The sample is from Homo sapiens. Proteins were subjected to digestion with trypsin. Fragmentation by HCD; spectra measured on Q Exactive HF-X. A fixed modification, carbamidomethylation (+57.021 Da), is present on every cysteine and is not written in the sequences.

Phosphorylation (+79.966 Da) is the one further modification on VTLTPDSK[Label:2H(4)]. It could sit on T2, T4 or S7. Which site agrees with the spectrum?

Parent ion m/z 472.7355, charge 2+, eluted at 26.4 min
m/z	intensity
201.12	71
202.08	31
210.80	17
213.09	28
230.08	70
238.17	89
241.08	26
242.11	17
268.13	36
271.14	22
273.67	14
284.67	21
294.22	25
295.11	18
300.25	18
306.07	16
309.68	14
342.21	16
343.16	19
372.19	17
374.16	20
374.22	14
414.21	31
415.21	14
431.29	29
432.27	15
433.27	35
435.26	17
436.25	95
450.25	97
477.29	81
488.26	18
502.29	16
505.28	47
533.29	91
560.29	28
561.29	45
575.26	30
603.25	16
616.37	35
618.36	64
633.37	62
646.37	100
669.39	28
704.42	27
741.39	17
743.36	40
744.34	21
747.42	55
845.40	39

Putting the modification on T4 matches b2 at 201.12 and y6 at 744.34; putting it on T2 does not. Checked against y2 at 238.17 and y4 at 450.25: T4 fits, no fit for S7. The site is T4, and the peptide is written VTLT[Phospho]PDSK[Label:2H(4)].

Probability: 99%
Ions assigned: [(201.12, "b2"), (238.17, "y2"), (450.25, "y4"), (533.29, "y5-H3PO4"), (646.37, "y6-H3PO4"), (744.34, "y6"), (747.42, "y7-H3PO4"), (845.40, "y7")]